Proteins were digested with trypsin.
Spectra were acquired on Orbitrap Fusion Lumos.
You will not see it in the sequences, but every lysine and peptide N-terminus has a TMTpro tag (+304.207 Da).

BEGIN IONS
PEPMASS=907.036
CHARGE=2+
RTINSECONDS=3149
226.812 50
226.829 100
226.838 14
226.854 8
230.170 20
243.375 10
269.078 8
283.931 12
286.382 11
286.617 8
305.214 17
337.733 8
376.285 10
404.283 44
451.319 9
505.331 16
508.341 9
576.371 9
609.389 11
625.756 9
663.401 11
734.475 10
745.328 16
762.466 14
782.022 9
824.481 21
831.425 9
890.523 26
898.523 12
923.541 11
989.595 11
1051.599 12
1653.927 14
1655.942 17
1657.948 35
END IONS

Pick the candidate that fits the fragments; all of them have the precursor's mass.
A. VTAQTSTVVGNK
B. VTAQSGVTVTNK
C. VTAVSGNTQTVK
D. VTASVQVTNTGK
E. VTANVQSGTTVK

D, that is, VTASVQVTNTGK.

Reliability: firm, 99%
Labelled peaks: 305.214 is tag ion, 376.285 is a1, 404.283 is b1, 451.319 is y1, 505.331 is b2, 508.341 is y2, 576.371 is b3, 609.389 is y3, 663.401 is b4, 734.475 is a5, 762.466 is b5, 824.481 is y5, 890.523 is b6, 898.523 is parent-17^2, 923.541 is y6, 989.595 is b7, 1051.599 is y7